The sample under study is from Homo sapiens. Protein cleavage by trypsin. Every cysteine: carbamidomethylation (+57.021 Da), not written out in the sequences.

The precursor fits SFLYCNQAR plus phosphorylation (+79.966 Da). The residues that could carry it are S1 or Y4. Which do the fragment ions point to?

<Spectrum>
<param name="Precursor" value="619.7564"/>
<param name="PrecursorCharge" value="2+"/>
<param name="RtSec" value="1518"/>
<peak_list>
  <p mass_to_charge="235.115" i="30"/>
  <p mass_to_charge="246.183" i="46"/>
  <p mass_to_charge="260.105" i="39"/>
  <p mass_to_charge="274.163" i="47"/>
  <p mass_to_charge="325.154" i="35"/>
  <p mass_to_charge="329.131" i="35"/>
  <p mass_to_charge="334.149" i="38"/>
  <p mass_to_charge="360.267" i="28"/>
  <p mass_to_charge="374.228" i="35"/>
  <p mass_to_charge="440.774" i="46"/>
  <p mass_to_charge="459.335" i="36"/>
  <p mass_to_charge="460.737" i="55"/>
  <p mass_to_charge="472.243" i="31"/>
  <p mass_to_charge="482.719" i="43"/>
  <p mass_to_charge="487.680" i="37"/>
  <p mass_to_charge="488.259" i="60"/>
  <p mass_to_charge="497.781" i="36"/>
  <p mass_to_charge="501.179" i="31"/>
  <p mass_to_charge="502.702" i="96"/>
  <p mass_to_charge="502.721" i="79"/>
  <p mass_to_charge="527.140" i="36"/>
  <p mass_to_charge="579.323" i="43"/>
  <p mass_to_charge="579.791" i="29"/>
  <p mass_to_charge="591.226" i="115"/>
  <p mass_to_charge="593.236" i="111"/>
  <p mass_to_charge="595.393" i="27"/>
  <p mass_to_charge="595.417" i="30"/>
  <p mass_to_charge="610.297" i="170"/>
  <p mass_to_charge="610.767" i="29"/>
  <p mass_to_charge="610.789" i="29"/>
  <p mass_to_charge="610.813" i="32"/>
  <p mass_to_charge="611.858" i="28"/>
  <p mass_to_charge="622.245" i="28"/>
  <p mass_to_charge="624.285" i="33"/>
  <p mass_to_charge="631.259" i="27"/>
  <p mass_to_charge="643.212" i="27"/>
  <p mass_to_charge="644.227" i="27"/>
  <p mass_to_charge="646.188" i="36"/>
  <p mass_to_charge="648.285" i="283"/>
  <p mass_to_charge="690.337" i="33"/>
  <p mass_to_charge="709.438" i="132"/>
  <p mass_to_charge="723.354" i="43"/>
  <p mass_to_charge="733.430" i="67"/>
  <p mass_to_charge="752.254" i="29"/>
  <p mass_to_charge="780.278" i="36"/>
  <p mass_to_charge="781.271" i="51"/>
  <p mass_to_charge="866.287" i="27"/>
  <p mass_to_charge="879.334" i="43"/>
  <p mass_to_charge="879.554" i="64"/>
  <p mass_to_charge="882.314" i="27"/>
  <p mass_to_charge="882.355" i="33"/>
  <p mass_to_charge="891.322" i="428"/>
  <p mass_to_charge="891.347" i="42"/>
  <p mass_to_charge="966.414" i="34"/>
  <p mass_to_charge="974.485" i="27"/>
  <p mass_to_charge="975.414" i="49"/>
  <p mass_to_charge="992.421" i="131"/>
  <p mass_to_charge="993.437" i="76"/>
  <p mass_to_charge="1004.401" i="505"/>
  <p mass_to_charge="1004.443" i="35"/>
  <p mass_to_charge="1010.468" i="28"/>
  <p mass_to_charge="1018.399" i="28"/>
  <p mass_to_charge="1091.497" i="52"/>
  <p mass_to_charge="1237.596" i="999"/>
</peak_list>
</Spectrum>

With the modification at Y4, the peptide reads SFLY(+79.97)CNQAR. ion(s): y7++ at 502.702, y6 at 891.322 and y7 at 1004.401 | fits: Y4 | does not fit: S1.

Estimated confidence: very high, 99%
Ions assigned:
- 488.259: y4
- 648.285: y5
- 891.322: y6
- 1004.401: y7
- 502.702: y7++
- 591.226: b4
- 631.259: y5-NH3